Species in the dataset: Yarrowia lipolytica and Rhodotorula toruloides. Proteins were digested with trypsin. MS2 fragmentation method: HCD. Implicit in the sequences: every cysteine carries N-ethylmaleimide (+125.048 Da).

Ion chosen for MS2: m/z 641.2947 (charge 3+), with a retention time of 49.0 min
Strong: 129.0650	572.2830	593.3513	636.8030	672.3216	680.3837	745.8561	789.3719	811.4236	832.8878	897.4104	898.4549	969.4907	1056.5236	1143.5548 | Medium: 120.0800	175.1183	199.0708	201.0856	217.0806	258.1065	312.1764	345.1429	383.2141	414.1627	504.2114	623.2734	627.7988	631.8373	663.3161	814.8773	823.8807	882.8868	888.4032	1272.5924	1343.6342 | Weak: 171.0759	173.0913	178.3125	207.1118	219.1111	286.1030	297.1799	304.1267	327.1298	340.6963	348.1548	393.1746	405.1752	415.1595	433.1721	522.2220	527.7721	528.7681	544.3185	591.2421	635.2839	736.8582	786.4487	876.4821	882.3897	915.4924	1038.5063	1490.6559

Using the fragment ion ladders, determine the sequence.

The neutral mass is 1920.862 Da for the 3+ precursor at m/z 641.2947.

In the y series, reading runs from the C-terminus and begins at water plus a proton (19.018):
y1 175.1183: +156.1005 = R
y2 312.1764: +137.0581 = H
y3 383.2141: +71.0377 = A
y5 593.3513: +210.1372 = tentatively L/I + P, order unknown
y6 680.3837: +87.0324 = S
y7 811.4236: +131.0399 = M
y8 898.4549: +87.0313 = S
y9 969.4907: +71.0358 = A
y10 1056.5236: +87.0329 = S
y11 1143.5548: +87.0312 = S
y12 1272.5924: +129.0376 = E
y13 1343.6342: +71.0418 = A
From the end of the y ladder to the whole peptide (MH+): 578.24 = a stretch of undetermined residues

b series | from N-terminus | start H+ (1.007):
b? 129.0650: +128.0577 = tentatively Q, or A + G, order unknown
b? 258.1065: +129.0415 = E
b? 345.1429: +87.0364 = S

The complement of y 1343.6342 lies 234.10 from b 345.1429: tentatively A + Y, or F + S, or H + P, order unknown

Together the steps give <128.0577>ES<234.10>AESSASMS<210.1372>AHR, with each open stretch written as its mass.

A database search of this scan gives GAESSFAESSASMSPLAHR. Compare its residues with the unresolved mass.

GA weighs 128.059, for the gap of 128.0577.
SF weighs 234.100, for the gap of 234.10.
PL weighs 210.137, for the gap of 210.1372.
Its calculated mass is 1920.864 Da, and the precursor gives 1920.862.

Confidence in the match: secure, 99%
Fragment matches:
| m/z | ion |
|---|---|
| 175.1183 | y1 |
| 312.1764 | y2 |
| 383.2141 | y3 |
| 593.3513 | y5 |
| 297.1799 | y5++ |
| 680.3837 | y6 |
| 340.6963 | y6++ |
| 811.4236 | y7 |
| 898.4549 | y8 |
| 969.4907 | y9 |
| 1056.5236 | y10 |
| 528.7681 | y10++ |
| 1143.5548 | y11 |
| 572.2830 | y11++ |
| 1272.5924 | y12 |
| 636.8030 | y12++ |
| 1343.6342 | y13 |
| 672.3216 | y13++ |
| 745.8561 | y14++ |
| 789.3719 | y15++ |
| 832.8878 | y16++ |
| 897.4104 | y17++ |
| 129.0650 | b2 |
| 258.1065 | b3 |
| 345.1429 | b4 |
| 1038.5063 | y10-H2O |
| 627.7988 | y12-H2O++ |
| 663.3161 | y13-H2O++ |
| 736.8582 | y14-H2O++ |
| 823.8807 | y16-H2O++ |
| 888.4032 | y17-H2O++ |
| 327.1298 | b4-H2O |
| 414.1627 | b5-H2O |
| 173.0913 | internal AE-CO |
| 199.0708 | internal ES-H2O |
| 201.0856 | internal AE |
| 217.0806 | internal ES |
| 219.1111 | internal FA |
| 348.1548 | internal FAE |
| 393.1746 | internal SSFA |
| 120.0800 | Imm-F |